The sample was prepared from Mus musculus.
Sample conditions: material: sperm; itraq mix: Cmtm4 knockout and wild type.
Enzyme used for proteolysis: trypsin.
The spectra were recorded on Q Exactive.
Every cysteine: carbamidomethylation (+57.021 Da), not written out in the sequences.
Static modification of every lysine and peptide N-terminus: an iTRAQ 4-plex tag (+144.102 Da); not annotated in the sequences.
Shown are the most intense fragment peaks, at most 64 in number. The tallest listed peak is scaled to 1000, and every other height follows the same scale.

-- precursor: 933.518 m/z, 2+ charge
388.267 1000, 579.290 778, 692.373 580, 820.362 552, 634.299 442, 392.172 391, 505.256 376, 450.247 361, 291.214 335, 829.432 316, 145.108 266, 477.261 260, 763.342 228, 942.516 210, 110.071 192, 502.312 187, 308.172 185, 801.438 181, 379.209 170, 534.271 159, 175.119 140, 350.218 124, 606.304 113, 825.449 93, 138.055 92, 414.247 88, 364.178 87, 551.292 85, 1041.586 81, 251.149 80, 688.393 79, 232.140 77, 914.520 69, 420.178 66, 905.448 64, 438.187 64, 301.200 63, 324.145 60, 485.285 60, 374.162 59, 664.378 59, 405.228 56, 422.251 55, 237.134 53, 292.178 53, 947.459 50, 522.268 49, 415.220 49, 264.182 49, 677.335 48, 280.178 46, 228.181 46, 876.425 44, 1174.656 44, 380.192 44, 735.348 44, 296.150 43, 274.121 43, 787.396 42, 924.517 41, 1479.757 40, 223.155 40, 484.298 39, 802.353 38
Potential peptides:
  YAAELHLVHWNPK (prob. 99%)
Theoretical neutral mass: 1865.0192 Da
Matched intensity: 61%
Bond coverage: 12 of 12
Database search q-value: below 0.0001
From protein: Carbonic anhydrase 3 (Ca3, P16015)
Position in protein: 114-126
Neutral mass: 1865.021 Da
Peak annotations:
Imm-H: 110.071
cleaved tag: 145.108
int(LH-28): 223.155
int(VH): 237.134
int(LH): 251.149
a(1): 280.178
y(1): 291.214
int(HW-28): 296.150
b(1): 308.172
int(HW): 324.145
int(HLV): 350.218
b(2): 379.209
int(ELH): 380.192
y(2): 388.267
b(6)^2: 415.220
a(3): 422.251
int(HWN): 438.187
b(3): 450.247
y(3)-18: 484.298
y(3)-17: 485.285
y(3): 502.312
a(4): 551.292
b(4): 579.290
a(5): 664.378
y(4): 688.393
b(5): 692.373
a(6): 801.438
y(5): 825.449
b(6): 829.432
a(7): 914.520
y(6): 924.517
b(7): 942.516
b(8): 1041.586
y(8): 1174.656